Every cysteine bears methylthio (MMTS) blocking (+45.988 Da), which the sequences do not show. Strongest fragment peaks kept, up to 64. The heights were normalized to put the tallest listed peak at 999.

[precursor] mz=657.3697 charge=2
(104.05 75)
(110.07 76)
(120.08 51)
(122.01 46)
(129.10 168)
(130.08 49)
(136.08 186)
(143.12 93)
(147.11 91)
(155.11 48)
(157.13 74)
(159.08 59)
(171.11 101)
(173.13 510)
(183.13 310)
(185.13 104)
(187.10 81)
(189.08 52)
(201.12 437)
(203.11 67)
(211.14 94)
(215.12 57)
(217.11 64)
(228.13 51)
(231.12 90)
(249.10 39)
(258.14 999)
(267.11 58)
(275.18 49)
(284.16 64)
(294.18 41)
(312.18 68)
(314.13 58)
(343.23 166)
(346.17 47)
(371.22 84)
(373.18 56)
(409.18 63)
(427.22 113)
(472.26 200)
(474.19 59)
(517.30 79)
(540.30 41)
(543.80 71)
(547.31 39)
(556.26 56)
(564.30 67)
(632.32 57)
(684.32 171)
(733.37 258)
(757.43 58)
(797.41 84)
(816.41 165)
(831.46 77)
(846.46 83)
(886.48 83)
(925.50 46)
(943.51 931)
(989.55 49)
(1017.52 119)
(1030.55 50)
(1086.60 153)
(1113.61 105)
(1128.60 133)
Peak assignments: y1 +K at 147.11; y4 +EQI at 517.30; y5 +D at 632.32; y6 +T at 733.37; y7 +I at 846.46; y8 +P at 943.51; y8++ at 472.26; y10 +GL at 1113.61; b2 +SL at 201.12; b3 +G at 258.14; b4 +L at 371.22; y8-H2O at 925.50; a2 at 173.13; int LG-CO at 143.12; int LG at 171.11; int PITD at 427.22; int TDEQ at 474.19; int PITDE at 556.26; int PITDEQ at 684.32
Leading candidate: SLGLPITDEQIK (prob. 99%)
Modifications: none
Share of listed intensity explained: 55%
Backbone bonds with an ion: 8 of 11
Protein match: Adenylosuccinate lyase (ADSL, P21265)
Residues: 53-64
Species: Gallus gallus
Neutral mass: 1312.725 Da

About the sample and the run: This sample is of Gallus gallus origin. Experimental condition: strain: specific-pathogen-free White Leghorn; material: spleen; time: 4 days post-infection. For digestion, trypsin was used. Recorded on Q Exactive.